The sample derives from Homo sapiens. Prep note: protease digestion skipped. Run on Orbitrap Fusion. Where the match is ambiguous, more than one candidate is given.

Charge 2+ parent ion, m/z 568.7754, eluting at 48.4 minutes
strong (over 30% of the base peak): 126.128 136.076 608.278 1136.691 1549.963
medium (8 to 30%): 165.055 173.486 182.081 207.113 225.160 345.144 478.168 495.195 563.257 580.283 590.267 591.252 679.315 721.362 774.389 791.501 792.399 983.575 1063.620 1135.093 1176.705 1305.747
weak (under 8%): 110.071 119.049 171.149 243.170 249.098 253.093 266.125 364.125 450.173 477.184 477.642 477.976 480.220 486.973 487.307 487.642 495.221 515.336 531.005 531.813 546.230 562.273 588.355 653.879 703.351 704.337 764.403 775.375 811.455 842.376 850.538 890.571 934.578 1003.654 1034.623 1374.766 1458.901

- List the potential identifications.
  QHDNIIAYY (very strong, 99%)

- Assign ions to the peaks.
  - H immonium, 110.071
- Y immonium, 136.076
- y1, 182.081
- b2-NH3, 249.098
- b2, 266.125
- y2, 345.144
- b3-NH3, 364.125
- b4-H2O, 477.184
- b4-NH3, 478.168
- HDNI internal, 480.220
- b4, 495.195
- a5, 580.283
- b5-H2O, 590.267
- b5-NH3, 591.252
- b5, 608.278
- b6-H2O, 703.351
- b6-NH3, 704.337
- b6, 721.362
- a7, 764.403
- b7-H2O, 774.389
- b7-NH3, 775.375
- b7, 792.399

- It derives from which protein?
  Serine/threonine-protein kinase Nek9 (NEK9, Q8TD19), residues 107 to 115.

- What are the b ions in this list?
  b2, b4, b5, b6 and b7.

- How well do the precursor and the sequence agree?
  Calculated m/z: 568.7722; error: +5.6 ppm.

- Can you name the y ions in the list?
  y1 and y2.